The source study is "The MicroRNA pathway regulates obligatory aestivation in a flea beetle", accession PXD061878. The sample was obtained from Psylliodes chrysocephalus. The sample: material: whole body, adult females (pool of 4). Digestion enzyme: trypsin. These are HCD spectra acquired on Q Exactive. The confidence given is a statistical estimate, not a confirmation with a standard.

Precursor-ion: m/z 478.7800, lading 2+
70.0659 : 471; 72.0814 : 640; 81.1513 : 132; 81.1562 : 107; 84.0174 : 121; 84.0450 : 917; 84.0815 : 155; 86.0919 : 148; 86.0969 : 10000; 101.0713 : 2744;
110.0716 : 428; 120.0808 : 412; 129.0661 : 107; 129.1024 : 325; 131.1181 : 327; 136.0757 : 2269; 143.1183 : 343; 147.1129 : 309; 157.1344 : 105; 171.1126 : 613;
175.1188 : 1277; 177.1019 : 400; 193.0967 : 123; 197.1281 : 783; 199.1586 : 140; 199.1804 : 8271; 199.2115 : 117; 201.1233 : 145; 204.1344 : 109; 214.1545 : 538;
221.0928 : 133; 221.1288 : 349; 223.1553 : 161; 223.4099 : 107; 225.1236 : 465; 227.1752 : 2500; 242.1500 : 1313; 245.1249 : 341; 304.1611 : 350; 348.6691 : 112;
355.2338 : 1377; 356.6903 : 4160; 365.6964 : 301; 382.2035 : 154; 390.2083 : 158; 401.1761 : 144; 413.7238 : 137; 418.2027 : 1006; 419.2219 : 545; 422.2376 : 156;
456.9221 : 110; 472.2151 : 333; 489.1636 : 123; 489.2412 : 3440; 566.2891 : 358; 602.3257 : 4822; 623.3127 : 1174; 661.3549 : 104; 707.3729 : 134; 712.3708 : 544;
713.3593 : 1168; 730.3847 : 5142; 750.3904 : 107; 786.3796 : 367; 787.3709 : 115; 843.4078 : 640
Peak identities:
175.1188,y1
304.1611,y2
418.2027,y3
489.2412,y4
245.1249,y4++
602.3257,y5
730.3847,y6
365.6964,y6++
422.2376,y7++
227.1752,b2
355.2338,b3
401.1761,y3-NH3
472.2151,y4-NH3
712.3708,y6-H2O
713.3593,y6-NH3
356.6903,y6-H2O++
413.7238,y7-NH3++
199.1804,a2
214.1545,int. LQ-CO
242.1500,int. LQ
84.0450,Imm-E-H2O
86.0969,Imm-L/I
101.0713,Imm-Q
Sequences that fit:
1. LLQLANER (confidence 99%)
Theoretical neutral mass: 955.5451 Da
Mass error: +0.4 ppm
Bond coverage: 7 of 7
Source protein: Spectrin alpha chain (PSYICH_LOCUS6512, A0A9P0G8J2)
Precursor neutral mass: 955.545 Da
Residues whose order the peaks leave open: none